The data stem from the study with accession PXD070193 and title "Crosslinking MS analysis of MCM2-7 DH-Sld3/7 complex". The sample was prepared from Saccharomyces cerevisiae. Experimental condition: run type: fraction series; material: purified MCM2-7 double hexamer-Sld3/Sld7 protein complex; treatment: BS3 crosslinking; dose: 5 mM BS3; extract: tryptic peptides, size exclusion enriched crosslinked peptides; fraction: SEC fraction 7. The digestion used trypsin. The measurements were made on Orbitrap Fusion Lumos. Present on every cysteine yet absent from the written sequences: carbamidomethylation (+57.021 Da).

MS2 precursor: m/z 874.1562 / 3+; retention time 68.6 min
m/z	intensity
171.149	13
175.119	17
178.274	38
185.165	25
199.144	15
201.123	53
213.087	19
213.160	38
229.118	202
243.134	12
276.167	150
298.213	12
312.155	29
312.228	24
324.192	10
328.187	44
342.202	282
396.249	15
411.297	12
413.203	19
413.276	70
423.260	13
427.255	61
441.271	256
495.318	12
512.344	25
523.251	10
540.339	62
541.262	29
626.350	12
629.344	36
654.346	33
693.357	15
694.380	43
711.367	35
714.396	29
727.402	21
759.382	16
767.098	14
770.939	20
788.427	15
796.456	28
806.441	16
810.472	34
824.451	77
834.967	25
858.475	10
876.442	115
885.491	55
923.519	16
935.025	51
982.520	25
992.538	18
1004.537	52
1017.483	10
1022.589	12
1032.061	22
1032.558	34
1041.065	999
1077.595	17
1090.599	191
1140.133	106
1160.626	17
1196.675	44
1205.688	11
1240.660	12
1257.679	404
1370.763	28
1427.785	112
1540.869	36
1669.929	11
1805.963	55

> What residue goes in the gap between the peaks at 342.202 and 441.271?
The spacing of 99.069 matches valine (V), whose residue mass is 99.068.

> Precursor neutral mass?
The calculation (m/z − 1.00728) × 3 returns 2619.447 Da.

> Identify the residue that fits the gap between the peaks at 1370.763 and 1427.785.
They sit 57.022 apart, and that matches glycine (G) (residue mass 57.021).

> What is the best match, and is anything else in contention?
VEIVVPDVTQLGLPGVKPSSTLDTR, high, 99%

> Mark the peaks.
1041.065: y20^2+, 1257.679: y12, 342.202: b3, 441.271: b4, 229.118: b2, 1090.599: y21^2+, 276.167: y2, 876.442: y8, 1427.785: y14, 1140.133: y22^2+, 413.276: a4, 540.339: b5, 885.491: y17^2+, 201.123: a2, 1004.537: y9, 935.025: y18^2+, 1196.675: y23^2+, 213.160: int IV, 1540.869: y15, 629.344: y12^2+, 1032.558: y20-17^2+, 654.346: int PDVTQL, 714.396: y14^2+, 541.262: int PDVTQ, 312.155: int VPD, 1370.763: y13, 834.967: y16^2+, 185.165: int IV-28, 512.344: a5, 312.228: int IVV, 1032.061: y20-18^2+, 770.939: y15^2+, 413.203: int PDVT, 213.087: int PD, 992.538: y19^2+, 175.119: y1, 1160.626: y11, 199.144: int VV, 171.149: int VV-28, 423.260: b4-18, 243.134: int EI, 1240.660: y12-17, 324.192: b3-18

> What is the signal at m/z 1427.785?
m/z: 1427.785 | Ion: y14 | Description: the last 14 residues (GLPGVKPSSTLDTR), charge 1+

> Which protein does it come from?
DNA replication licensing factor MCM6 (MCM6, P53091), residues 400 to 424.